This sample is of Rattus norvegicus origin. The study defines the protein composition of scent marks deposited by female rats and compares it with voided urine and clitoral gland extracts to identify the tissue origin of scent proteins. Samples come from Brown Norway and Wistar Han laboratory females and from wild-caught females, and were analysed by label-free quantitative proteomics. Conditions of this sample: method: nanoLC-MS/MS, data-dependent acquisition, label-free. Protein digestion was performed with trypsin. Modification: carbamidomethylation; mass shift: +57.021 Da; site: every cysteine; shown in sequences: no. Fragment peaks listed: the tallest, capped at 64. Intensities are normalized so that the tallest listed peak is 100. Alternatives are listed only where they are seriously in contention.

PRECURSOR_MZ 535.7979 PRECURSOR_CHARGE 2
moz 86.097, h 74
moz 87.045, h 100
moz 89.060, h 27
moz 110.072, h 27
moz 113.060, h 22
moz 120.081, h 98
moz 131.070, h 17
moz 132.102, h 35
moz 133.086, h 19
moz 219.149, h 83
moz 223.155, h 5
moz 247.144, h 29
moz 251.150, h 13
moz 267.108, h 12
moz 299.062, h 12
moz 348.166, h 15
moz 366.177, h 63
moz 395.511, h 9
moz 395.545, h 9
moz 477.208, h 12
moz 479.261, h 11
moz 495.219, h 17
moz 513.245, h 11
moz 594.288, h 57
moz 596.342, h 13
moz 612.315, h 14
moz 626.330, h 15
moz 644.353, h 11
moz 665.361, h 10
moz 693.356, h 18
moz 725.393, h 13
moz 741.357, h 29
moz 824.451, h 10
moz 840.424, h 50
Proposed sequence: VFVEHIDVL
Probability: 99%
PTMs: none; Monoisotopic mass: 1069.5808 Da; Error: +0.4 ppm; Explained intensity: 62%; Cleavages seen: 6 of 8; Protein match: Lipocalin/cytosolic fatty-acid binding domain-containing protein (Mup4-ps5, M0R620); Cleavage: one end was not made by the enzyme
Peak identities: y1 at 132.102 | y5 at 596.342 | y7 at 824.451 | b2 at 247.144 | b5 at 612.315 | b6 at 725.393 | b7 at 840.424 | a2 at 219.149 | int HI-28 at 223.155 | int HI at 251.150 | int EH at 267.108 | int VEH-18 at 348.166 | int VEH at 366.177 | int VEHI at 479.261 | int EHID at 495.219 | int FVEH at 513.245 | immonium L/I at 86.097 | immonium H at 110.072 | immonium F at 120.081